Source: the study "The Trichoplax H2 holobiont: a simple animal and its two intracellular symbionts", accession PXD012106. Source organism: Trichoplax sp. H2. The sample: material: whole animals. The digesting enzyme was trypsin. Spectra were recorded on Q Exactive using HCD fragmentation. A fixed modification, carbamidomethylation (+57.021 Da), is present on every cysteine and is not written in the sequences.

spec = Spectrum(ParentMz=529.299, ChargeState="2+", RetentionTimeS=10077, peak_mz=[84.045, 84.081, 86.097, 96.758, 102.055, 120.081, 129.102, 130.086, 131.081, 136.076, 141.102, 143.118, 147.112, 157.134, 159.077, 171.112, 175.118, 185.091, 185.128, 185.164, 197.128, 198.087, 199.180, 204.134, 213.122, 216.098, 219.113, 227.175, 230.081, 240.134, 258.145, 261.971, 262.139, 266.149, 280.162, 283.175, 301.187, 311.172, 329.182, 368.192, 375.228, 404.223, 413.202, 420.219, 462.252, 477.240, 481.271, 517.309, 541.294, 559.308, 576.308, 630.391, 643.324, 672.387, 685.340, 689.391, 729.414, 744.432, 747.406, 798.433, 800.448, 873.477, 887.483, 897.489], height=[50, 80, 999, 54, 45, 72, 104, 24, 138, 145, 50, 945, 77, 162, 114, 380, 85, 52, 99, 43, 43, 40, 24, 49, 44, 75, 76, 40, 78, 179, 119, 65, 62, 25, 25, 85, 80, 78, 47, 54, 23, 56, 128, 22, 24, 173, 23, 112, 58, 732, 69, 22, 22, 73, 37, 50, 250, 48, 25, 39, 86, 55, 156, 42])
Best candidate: GLSAGIPSLDK, 0.99
Formula: C46H80N12O16; Monoisotopic mass: 1056.5815 Da; Share of listed intensity explained: 71%; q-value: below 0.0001; Protein match: Tr-type G domain-containing protein (TRIADDRAFT_37398, B3RSP1); Position in protein: 813-823; Stretches of unproven order: G1-L2
Ions assigned: 84.081 [imm(K-NH3)]; 86.097 [imm(L/I)]; 129.102 [y1-H2O]; 130.086 [y1-NH3]; 131.081 [int(SA-CO)]; 143.118 [a2]; 147.112 [y1]; 159.077 [int(SA)]; 171.112 [b2]; 185.091 [int(PS)]; 198.087 [int(SAG-H2O)]; 216.098 [int(SAG)]; 240.134 [b3-H2O]; 258.145 [b3]; 262.139 [y2]; 301.187 [a4]; 311.172 [b4-H2O]; 329.182 [b4]; 368.192 [b5-H2O]; 375.228 [y3]; 413.202 [int(PSLD)]; 462.252 [y4]; 481.271 [b6-H2O]; 541.294 [y5-H2O]; 559.308 [y5]; 672.387 [y6]; 729.414 [y7]; 800.448 [y8]; 887.483 [y9]